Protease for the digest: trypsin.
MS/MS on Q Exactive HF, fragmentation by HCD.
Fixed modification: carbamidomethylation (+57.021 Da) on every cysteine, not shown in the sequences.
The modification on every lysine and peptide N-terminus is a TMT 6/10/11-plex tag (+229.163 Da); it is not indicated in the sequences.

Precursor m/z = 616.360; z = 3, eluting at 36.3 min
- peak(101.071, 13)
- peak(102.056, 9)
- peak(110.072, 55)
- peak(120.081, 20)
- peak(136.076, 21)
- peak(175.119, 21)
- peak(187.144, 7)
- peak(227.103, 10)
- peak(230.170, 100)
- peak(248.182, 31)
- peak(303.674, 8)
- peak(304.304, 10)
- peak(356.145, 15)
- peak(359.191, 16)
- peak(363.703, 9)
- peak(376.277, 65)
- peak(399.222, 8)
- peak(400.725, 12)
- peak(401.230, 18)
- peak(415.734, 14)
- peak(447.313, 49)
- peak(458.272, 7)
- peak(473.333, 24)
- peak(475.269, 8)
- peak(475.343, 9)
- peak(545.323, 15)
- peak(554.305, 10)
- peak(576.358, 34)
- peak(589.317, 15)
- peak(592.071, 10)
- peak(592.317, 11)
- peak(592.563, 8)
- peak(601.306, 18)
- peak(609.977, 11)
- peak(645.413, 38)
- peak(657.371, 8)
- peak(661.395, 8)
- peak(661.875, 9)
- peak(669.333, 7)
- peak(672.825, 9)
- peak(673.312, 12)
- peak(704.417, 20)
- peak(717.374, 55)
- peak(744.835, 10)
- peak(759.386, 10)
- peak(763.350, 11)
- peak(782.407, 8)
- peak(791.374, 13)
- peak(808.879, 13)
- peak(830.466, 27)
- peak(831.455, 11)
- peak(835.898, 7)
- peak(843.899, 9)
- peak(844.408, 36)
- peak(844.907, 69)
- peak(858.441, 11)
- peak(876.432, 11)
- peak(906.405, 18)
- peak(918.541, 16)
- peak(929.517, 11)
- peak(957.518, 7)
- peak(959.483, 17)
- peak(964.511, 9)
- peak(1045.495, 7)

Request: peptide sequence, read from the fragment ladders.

Precursor m/z 616.360, charge 3+, neutral mass 1846.058 Da.

Starting from water plus a proton (19.018), the y series reads from the C-terminus:
y1 376.277: +357.259 = K(+229.16)
y2 447.313: +71.036 = A
y3 576.358: +129.045 = E
y4 704.417: +128.059 = Q
y6 918.541: +214.124 = perhaps L/I + T (order unknown)
From the end of the y ladder to the whole peptide (MH+): 928.52 = an unread stretch

The b ladder begins at 1.007 (a proton) and is read from the N-terminus:
b(n) 475.269: +474.262 = perhaps M + N, after taking off the terminal +229.16 (order unknown)
b(n) 589.317: +114.048 = N
b(n) 717.374: +128.057 = Q
b(n) 830.466: +113.092 = L/I
b(n) 929.517: +99.051 = V

What the steps support is [474.262 Da]NQLV[214.124 Da]QEAK; they leave the rest open. L stands for leucine or isoleucine, which have the same mass.

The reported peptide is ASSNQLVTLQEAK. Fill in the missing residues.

Gap 474.262 -> (tmt)-ASS (474.264)
Gap 214.124 -> TL (214.132)
Peptide mass: 1846.057 Da (calculated).

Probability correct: 99%
Peak annotations: 376.277 -> y1 +K; 447.313 -> y2 +A; 576.358 -> y3 +E; 704.417 -> y4 +Q; 918.541 -> y6 +TL; 458.272 -> y10+++; 475.269 -> b3 +ASS; 589.317 -> b4 +N; 717.374 -> b5 +Q; 830.466 -> b6 +L; 929.517 -> b7 +V; 101.071 -> imm. Q; 102.056 -> imm. E; 230.170 -> intact tag